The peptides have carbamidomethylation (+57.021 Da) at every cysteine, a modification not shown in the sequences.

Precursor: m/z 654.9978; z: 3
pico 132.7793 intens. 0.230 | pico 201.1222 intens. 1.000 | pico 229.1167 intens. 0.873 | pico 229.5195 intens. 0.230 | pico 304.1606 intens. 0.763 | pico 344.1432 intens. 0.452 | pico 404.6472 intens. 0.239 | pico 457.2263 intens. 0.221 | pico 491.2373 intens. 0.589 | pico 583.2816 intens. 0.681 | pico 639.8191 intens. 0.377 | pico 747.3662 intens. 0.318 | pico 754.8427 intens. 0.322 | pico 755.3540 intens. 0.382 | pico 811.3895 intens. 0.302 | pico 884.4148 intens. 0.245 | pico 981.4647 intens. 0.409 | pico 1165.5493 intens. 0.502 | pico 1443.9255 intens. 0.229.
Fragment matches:
304.1606: y2+ +ER
747.3662: y7+
884.4148: y8+ +H
981.4647: y9+ +P
491.2373: y9++
1165.5493: y11+ +PS
583.2816: y11++
639.8191: y12++ +L
754.8427: y14++ +DD
811.3895: y15++ +L
229.1167: b2+ +EV
201.1222: a2+
344.1432: internal LDD
457.2263: internal LLDD
Rank 1: EVLLDDLPSPHGTIGDER
ID confidence: confident, 99%
Alternatives: none found
Formula: C84H135N23O31
Theoretical neutral mass: 1961.9694 Da
Matched intensity: 84%
Backbone bonds with an ion: 9 of 17
Observed mass: 1961.972 Da
Order taken from the database: E1-V2, P8-S9, G12-D16, E17-R18

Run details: Protease: trypsin. Instrument: Orbitrap Exploris 480; fragmentation: HCD.